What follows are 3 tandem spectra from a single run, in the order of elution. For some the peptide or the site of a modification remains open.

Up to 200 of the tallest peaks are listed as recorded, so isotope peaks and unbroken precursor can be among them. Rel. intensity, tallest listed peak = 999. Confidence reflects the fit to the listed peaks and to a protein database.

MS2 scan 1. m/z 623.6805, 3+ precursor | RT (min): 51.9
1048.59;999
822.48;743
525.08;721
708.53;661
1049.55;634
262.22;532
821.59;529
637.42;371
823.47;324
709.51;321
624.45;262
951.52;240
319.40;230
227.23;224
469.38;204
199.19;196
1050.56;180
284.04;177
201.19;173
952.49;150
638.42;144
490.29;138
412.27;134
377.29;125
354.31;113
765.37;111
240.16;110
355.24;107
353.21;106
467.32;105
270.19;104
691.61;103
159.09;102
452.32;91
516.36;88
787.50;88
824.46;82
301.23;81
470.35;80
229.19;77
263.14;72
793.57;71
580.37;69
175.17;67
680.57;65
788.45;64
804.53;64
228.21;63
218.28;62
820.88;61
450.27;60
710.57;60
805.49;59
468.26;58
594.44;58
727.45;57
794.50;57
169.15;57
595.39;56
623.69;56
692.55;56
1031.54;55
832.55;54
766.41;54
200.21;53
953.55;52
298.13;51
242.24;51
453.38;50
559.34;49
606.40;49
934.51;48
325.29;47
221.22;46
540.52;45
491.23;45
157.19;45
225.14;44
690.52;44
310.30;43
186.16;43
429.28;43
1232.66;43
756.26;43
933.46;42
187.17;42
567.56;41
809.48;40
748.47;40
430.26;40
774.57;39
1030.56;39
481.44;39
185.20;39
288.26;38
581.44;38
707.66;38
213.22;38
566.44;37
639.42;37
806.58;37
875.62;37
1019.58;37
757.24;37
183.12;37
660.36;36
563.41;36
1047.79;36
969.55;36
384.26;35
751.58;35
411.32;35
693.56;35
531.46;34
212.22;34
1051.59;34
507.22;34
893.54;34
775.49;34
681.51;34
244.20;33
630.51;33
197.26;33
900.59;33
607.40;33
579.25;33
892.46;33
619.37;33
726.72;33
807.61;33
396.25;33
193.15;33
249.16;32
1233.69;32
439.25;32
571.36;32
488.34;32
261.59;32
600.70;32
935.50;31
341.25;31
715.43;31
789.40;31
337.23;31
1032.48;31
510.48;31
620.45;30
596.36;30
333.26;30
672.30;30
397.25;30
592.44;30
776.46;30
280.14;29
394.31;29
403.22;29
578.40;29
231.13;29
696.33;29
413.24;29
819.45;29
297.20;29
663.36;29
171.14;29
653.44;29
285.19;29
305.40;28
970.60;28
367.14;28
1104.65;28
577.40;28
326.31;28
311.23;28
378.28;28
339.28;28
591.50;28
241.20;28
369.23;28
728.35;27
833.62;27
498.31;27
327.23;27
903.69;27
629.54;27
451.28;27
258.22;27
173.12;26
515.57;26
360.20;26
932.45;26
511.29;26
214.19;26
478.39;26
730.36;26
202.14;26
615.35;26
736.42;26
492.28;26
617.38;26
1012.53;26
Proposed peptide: RAAE[-18.0106]LANARGLGLQGAYR
Match confidence: 0.30
Lower-ranked matches: none in contention
Annotation:
mz,ion
175.17,y(1)
262.22,b(5)(2+)
354.31,y(6)(2+)
708.53,b(7)
709.51,b(7) isotope
821.59,y(16)(2+)
934.51,y(9)

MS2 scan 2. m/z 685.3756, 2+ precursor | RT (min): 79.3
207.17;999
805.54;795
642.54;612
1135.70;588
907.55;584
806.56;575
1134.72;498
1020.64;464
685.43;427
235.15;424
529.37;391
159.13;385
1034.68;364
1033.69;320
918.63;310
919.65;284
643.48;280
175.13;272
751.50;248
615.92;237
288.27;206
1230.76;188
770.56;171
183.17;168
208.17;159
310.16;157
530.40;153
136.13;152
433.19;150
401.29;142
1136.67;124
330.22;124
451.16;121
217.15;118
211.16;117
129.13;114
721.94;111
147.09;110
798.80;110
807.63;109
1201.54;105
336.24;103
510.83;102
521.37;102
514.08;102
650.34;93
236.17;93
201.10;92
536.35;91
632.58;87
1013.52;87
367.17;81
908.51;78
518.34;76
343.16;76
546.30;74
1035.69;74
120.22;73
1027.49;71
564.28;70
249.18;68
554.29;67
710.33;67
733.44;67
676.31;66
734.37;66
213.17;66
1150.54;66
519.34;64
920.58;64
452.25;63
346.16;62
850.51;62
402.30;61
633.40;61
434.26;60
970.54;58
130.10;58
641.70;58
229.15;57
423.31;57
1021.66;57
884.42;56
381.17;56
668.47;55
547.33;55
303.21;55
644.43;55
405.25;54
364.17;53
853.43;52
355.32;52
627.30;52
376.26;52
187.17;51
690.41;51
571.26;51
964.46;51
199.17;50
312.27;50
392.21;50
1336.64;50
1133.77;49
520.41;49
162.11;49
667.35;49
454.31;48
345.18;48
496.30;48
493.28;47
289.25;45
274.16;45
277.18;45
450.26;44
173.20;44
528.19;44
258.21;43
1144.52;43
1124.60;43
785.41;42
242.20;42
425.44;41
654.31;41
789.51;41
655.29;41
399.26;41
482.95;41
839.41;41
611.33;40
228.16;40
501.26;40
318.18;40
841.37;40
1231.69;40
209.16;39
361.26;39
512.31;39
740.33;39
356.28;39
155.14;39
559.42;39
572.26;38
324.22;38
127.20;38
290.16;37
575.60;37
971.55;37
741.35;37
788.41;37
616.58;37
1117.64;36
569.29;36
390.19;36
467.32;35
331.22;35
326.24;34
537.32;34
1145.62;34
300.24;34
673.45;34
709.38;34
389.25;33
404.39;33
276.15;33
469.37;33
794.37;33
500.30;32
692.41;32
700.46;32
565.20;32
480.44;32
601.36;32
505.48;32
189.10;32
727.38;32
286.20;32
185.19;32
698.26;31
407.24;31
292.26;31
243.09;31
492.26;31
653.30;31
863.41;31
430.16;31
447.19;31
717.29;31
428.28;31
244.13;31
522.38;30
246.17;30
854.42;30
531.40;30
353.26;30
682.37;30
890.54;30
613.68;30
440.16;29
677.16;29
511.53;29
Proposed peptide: SFTDLYIQIIR via the M+1 peak
Match confidence: 0.55
Lower-ranked matches: SFTDLYIQ[+0.9840]IIR, 0.30
Either deamidation, or the instrument picked a heavier isotope.
Annotation for the first candidate:
mz,ion
120.22,F immonium
136.13,Y immonium
175.13,y(1)
207.17,a(2)
217.15,b(2)-H2O
235.15,b(2)
288.27,y(2)
318.18,b(3)-H2O
336.24,b(3)
401.29,y(3)
433.19,b(4)-H2O
434.26,b(4)-H2O isotope
451.16,b(4)
512.31,y(4)-NH3
529.37,y(4)
530.40,y(4) isotope
536.35,a(5)
546.30,b(5)-H2O
564.28,b(5)
565.20,b(5) isotope
632.58,y(10)-H2O(2+)
642.54,y(5)
643.48,y(5) isotope
709.38,b(6)-H2O
727.38,b(6)
805.54,y(6)
918.63,y(7)
1033.69,y(8)
1117.64,y(9)-NH3
1134.72,y(9)

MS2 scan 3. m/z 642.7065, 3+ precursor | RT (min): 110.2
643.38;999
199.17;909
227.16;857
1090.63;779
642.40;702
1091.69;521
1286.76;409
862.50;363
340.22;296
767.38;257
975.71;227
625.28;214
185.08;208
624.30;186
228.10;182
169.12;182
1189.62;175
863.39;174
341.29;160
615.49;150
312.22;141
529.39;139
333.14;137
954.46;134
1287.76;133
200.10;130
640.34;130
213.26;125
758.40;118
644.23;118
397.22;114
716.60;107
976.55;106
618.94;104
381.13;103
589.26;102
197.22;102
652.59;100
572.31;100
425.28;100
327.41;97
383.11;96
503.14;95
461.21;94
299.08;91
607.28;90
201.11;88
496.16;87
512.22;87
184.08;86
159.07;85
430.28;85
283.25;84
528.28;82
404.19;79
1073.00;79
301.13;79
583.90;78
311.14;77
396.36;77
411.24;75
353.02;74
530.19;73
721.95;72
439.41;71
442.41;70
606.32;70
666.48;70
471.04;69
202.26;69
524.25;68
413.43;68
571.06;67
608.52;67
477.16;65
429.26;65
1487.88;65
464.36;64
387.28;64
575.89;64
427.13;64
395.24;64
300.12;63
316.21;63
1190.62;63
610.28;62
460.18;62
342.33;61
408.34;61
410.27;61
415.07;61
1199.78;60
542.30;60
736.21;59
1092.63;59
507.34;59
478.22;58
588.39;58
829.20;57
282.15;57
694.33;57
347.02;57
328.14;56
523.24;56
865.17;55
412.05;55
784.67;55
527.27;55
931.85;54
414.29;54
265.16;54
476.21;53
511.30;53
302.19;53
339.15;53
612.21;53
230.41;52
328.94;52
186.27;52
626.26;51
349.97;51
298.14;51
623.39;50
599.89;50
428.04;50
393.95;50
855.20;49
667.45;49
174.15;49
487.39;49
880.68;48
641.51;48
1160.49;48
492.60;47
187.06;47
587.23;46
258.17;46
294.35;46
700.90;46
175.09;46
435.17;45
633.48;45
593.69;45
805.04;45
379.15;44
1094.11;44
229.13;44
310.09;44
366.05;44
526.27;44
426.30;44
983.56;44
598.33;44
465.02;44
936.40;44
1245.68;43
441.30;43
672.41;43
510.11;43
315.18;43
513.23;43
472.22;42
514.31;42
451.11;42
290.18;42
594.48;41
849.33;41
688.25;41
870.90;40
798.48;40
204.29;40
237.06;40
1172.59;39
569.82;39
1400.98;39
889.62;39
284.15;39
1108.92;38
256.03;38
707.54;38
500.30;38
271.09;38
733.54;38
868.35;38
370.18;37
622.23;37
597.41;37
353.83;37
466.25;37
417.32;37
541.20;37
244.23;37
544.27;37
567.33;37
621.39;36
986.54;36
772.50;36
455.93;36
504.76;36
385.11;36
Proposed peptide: LLIVSNPVD[-18.0106]ILTYVAWK
Match confidence: 0.75
Lower-ranked matches: LIIVSNPVD[-18.0106]ILTYVAWK, 0.05
The sequence fits with Ile and with Leu.
Annotation for the first candidate:
mz,ion
159.07,W immonium
199.17,a(2)
227.16,b(2)
312.22,a(3)
333.14,y(2)
340.22,b(3)
404.19,y(3)
503.14,y(4)
526.27,b(5)
640.34,b(6)
641.51,b(6) isotope
767.38,y(6)
862.50,y(7)-H2O
1090.63,y(9)
1091.69,y(9) isotope
1189.62,y(10)
1190.62,y(10) isotope
1286.76,y(11)
1287.76,y(11) isotope

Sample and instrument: Origin (species): Homo sapiens. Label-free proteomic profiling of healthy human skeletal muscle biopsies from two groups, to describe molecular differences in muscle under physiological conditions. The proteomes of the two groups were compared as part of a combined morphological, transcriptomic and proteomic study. Cryosections lysed in SDS buffer with sonication, reduced (TCEP), alkylated (IAA), S-Trap trypsin digestion; nano-LC C18 120 min gradient, DIA acquisition on Orbitrap with iRT standards; MaxQuant library-based LFQ. Sample conditions: material: skeletal muscle biopsy; clinical group: healthy (no neuromuscular disorder); extract: whole tissue protein lysate, tryptic digest. Protein digestion was performed with trypsin. Acquisition: HCD on Orbitrap Fusion Lumos. Fragment m/z values are accurate only to about 0.5.